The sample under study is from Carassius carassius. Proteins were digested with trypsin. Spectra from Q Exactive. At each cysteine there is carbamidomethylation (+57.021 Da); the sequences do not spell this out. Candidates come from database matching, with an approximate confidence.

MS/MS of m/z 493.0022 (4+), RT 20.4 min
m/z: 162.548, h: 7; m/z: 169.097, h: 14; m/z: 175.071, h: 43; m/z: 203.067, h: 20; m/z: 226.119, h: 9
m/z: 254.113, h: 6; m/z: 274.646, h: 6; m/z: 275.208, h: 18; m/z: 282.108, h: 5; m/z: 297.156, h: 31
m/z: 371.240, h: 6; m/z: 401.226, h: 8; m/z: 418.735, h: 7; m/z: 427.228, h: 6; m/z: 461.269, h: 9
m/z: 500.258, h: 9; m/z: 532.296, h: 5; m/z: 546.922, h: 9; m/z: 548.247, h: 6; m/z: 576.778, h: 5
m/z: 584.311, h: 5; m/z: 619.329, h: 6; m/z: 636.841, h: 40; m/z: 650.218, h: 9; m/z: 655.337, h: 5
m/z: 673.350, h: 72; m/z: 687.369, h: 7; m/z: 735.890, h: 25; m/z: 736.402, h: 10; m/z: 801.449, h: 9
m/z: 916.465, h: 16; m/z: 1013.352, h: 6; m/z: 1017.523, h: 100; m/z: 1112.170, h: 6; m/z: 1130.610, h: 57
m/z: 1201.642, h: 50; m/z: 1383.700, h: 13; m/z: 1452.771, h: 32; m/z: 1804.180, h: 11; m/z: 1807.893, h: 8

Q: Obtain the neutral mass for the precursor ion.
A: The calculation (m/z − 1.00728) × 4 returns 1967.980 Da.

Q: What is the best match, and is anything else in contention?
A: DSPAQPTAAITDKPDGEKK
Estimated probability: 99%

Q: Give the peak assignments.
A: 169.097 -> PA internal | 175.071 -> a2 | 203.067 -> b2 | 226.119 -> QP internal | 275.208 -> y2 | 282.108 -> b3-H2O | 297.156 -> PAQ internal | 401.226 -> y7++ | 461.269 -> y4 | 500.258 -> y9-H2O++ | 636.841 -> y12++ | 655.337 -> y6-H2O | 673.350 -> y6 | 687.369 -> y13++ | 735.890 -> y14++ | 801.449 -> y7 | 916.465 -> y8 | 1017.523 -> y9 | 1130.610 -> y10 | 1201.642 -> y11 | 1452.771 -> y14-H2O

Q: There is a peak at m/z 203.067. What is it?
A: At m/z 203.067 the ion is b2, which denotes the first 2 residues (DS), charge 1+.

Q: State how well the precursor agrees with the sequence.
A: The error is -0.2 ppm, given a calculated m/z of 493.0023.

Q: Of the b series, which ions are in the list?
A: b2.

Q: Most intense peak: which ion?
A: mz=1017.523; ion=y9; description=the last 9 residues (TDKPDGEKK), charge 1+